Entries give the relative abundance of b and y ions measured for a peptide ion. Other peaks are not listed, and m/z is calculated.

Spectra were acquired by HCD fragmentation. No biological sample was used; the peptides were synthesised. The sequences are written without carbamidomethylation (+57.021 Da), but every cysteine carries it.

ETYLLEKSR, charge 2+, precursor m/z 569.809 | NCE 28
(175.12,4) (y1)
(231.10,15) (b2)
(262.15,11) (y2)
(316.69,5) (y5 2+)
(373.23,15) (y6 2+)
(390.25,26) (y3)
(394.16,22) (b3)
(454.76,46) (y7 2+)
(505.29,26) (y8 2+)
(507.24,10) (b4)
(519.29,64) (y4)
(620.33,3) (b5)
(632.37,100) (y5)
(745.46,56) (y6)
(749.37,2) (b6)
(908.52,44) (y7)
(964.50,2) (b8)
(1009.57,3) (y8)

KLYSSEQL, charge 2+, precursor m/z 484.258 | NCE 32
(132.10,100) (y1)
(242.19,16) (b2)
(260.16,19) (y2)
(405.25,46) (b3)
(492.28,29) (b4)
(579.31,47) (b5)
(708.36,90) (b6)
(836.41,48) (b7)

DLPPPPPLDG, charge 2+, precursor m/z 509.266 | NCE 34
(191.07,100) (y2)
(229.12,44) (b2)
(304.15,2) (y3)
(326.17,32) (b3)
(401.20,16) (y4)
(423.22,39) (b4)
(498.26,47) (y5)
(520.28,61) (b5)
(595.31,52) (y6)
(617.33,28) (b6)
(692.36,28) (y7)
(714.38,14) (b7)
(789.41,18) (y8)

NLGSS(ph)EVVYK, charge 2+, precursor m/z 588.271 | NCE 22
(147.11,10) (y1)
(228.13,40) (b2)
(285.16,4) (b3)
(310.18,12) (y2)
(409.24,8) (y3)
(531.25,19) (y9 2+)
(804.35,4) (y6)
(891.39,7) (y7)
(948.41,100) (y8)

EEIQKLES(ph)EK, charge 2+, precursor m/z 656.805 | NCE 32
(147.11,31) (y1)
(259.09,100) (b2)
(276.16,11) (y2)
(372.18,14) (b3)
(443.15,7) (y3)
(500.24,7) (b4)
(527.76,4) (y8 2+)
(572.20,2) (y4)
(592.28,2) (y9 2+)
(628.33,4) (b5)
(685.28,8) (y5)
(741.41,11) (b6)
(813.38,12) (y6)
(870.46,6) (b7)
(941.43,2) (y7)
(1054.52,6) (y8)

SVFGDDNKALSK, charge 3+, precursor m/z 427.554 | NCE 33
(147.11,61) (y1)
(187.11,59) (b2)
(234.14,100) (y2)
(330.71,15) (y6 2+)
(347.23,29) (y3)
(388.22,24) (y7 2+)
(418.27,51) (y4)
(445.73,32) (y8 2+)
(474.24,93) (y9 2+)
(546.36,24) (y5)
(547.78,76) (y10 2+)
(660.40,28) (y6)
(775.43,26) (y7)
(890.46,30) (y8)
(947.48,74) (y9)

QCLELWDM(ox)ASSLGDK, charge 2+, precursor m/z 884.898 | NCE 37
(147.11,43) (y1)
(262.14,31) (y2)
(289.10,97) (b2)
(319.16,100) (y3)
(402.18,36) (b3)
(432.25,72) (y4)
(519.28,81) (y5)
(531.22,19) (b4)
(563.25,5) (y10 2+)
(606.31,79) (y6)
(677.35,59) (y7)
(824.38,34) (y8)
(939.41,52) (y9)
(1125.49,41) (y10)
(1238.57,22) (y11)
(1367.61,7) (y12)

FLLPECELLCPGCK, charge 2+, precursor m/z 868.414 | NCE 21
(261.16,28) (b2)
(374.24,11) (b3)
(461.22,13) (y4)
(621.25,8) (y5)
(681.80,100) (y11 2+)
(734.33,3) (y6)
(738.34,33) (y12 2+)
(847.42,2) (y7)
(889.41,1) (b7)
(976.46,1) (y8)
(1002.50,2) (b8)
(1115.58,3) (b9)
(1136.49,3) (y9)
(1275.61,4) (b10)
(1362.59,30) (y11)
(1475.67,2) (y12)

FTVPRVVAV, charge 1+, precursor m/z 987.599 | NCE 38
(189.12,8) (y2)
(249.12,56) (b2)
(348.19,8) (b3)
(543.36,6) (y5)
(601.35,84) (b5)
(640.41,100) (y6)
(700.41,14) (b6)
(739.48,19) (y7)
(799.48,22) (b7)
(840.53,6) (y8)
(870.52,27) (b8)

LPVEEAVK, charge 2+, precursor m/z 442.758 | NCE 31
(147.11,12) (y1)
(211.14,6) (b2)
(246.18,2) (y2)
(317.22,5) (y3)
(337.69,1) (y6 2+)
(386.22,100) (y7 2+)
(446.26,7) (y4)
(568.30,1) (b5)
(575.30,31) (y5)
(639.33,2) (b6)
(674.37,42) (y6)
(771.42,35) (y7)

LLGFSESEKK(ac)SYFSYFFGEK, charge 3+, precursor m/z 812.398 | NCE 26
(147.11,3) (y1)
(227.18,25) (b2)
(276.16,1) (y2)
(284.20,13) (b3)
(333.18,7) (y3)
(480.25,6) (y4)
(512.74,1) (y8 2+)
(624.83,2) (b11 2+)
(627.31,5) (y5)
(786.89,4) (y12 2+)
(790.38,7) (y6)
(851.41,3) (y13 2+)
(877.41,17) (y7)
(894.93,10) (y14 2+)
(959.45,6) (y15 2+)
(1002.96,27) (y16 2+)
(1024.48,21) (y8)
(1076.50,8) (y17 2+)
(1105.01,100) (y18 2+)
(1161.55,13) (y19 2+)
(1187.54,8) (y9)
(1248.65,1) (b11)
(1274.57,10) (y10)
(1444.68,5) (y11)
(1572.77,1) (y12)

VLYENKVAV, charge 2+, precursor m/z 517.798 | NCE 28
(118.09,14) (y1)
(189.12,18) (y2)
(213.16,52) (b2)
(376.22,3) (b3)
(411.72,18) (y7 2+)
(416.29,4) (y4)
(459.26,3) (b8 2+)
(468.26,6) (y8 2+)
(530.33,16) (y5)
(619.31,2) (b5)
(659.37,23) (y6)
(747.40,13) (b6)
(822.44,100) (y7)
(846.47,17) (b7)
(917.51,9) (b8)
(935.52,13) (y8)